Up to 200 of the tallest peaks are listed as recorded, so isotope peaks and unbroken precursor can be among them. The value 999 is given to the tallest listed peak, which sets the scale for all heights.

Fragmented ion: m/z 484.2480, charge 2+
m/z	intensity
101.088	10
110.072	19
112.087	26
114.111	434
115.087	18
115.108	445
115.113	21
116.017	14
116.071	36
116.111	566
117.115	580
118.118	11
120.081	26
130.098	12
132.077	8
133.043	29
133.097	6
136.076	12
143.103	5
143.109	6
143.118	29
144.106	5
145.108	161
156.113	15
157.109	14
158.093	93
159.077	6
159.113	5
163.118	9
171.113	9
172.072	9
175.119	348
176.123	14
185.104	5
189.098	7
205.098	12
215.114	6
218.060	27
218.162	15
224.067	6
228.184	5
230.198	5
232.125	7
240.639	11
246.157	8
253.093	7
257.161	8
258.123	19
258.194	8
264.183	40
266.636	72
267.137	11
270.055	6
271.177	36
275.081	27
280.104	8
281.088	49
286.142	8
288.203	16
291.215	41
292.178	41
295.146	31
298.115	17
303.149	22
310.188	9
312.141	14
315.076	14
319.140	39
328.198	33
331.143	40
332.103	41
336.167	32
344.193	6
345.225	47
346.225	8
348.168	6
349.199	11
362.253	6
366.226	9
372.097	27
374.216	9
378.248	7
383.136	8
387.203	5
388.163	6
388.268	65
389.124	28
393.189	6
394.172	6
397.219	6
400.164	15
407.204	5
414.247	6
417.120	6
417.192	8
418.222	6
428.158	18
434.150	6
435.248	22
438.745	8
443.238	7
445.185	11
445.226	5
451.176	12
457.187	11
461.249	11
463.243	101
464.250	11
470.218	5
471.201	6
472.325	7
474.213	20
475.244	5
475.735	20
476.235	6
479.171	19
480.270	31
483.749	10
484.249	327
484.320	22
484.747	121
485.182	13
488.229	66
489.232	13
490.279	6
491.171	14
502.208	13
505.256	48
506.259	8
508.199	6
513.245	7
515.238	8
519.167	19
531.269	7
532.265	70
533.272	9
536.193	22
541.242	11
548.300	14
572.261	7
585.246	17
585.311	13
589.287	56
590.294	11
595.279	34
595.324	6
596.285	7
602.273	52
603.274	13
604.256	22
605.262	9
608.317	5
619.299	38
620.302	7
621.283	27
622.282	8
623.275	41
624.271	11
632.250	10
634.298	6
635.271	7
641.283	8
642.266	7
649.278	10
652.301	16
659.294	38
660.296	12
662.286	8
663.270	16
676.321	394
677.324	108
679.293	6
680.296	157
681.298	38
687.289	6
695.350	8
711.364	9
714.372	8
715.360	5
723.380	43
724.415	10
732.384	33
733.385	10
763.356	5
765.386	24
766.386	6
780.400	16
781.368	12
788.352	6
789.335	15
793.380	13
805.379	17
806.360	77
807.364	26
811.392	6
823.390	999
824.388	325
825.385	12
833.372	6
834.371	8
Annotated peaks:
m/z 175.119: y1+
m/z 288.203: y2+
m/z 345.225: y3+
m/z 505.256: y4+
m/z 619.299: y5+
m/z 676.321: y6+
m/z 292.178: b1+
m/z 349.199: b2+
m/z 463.243: b3+
m/z 623.275: b4+
m/z 680.296: b5+
m/z 793.380: b6+
m/z 157.109: y1-H2O+
m/z 158.093: y1-NH3+
m/z 271.177: y2-NH3+
m/z 328.198: y3-NH3+
m/z 488.229: y4-NH3+
m/z 602.273: y5-NH3+
m/z 659.294: y6-NH3+
m/z 662.286: b5-H2O+
m/z 663.270: b5-NH3+
m/z 264.183: a1+
m/z 435.248: a3+
m/z 595.279: a4+
m/z 652.301: a5+
m/z 765.386: a6+
m/z 475.244: precursor-H2O++
m/z 475.735: precursor-NH3++
m/z 484.249: precursor++
m/z 331.143: int. C[Carbamidomethyl]GI
m/z 332.103: int. GNC[Carbamidomethyl]
m/z 389.124: int. GNC[Carbamidomethyl]G
m/z 445.185: int. NC[Carbamidomethyl]GI
m/z 112.087: imm R-NH3
m/z 120.081: imm F
m/z 133.043: imm C(cam)
m/z 145.108: cleaved tag
m/z 114.111: tag reporter
m/z 115.108: tag reporter
m/z 115.113: tag reporter
m/z 116.111: tag reporter
m/z 117.115: tag reporter
m/z 118.118: tag reporter 13C
m/z 176.123: y1+ 13C
m/z 346.225: y3+ 13C
m/z 464.250: b3+ 13C
m/z 476.235: precursor-NH3++ 13C
m/z 484.747: precursor++ 13C
m/z 489.232: y4-NH3+ 13C
m/z 506.259: y4+ 13C
m/z 596.285: a4+ 13C
m/z 603.274: y5-NH3+ 13C
m/z 620.302: y5+ 13C
m/z 660.296: y6-NH3+ 13C
m/z 677.324: y6+ 13C
m/z 681.298: b5+ 13C
m/z 766.386: a6+ 13C
Sequences that fit: {"[iTRAQ4plex]-FGNC[Carbamidomethyl]GIR": 0.99}
Elemental formula: C38[13C]3H66N13[15N]O11S; Theoretical neutral mass: 966.4827 Da; Error: -1.3 ppm; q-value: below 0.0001; Taxon: Mus musculus; Measured neutral mass: 966.481 Da

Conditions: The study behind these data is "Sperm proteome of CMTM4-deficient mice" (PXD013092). Sample origin: Mus musculus. Experimental condition: material: sperm; itraq mix: Cmtm4 knockout and wild type. Enzyme: trypsin. The instrument in this experiment was Q Exactive.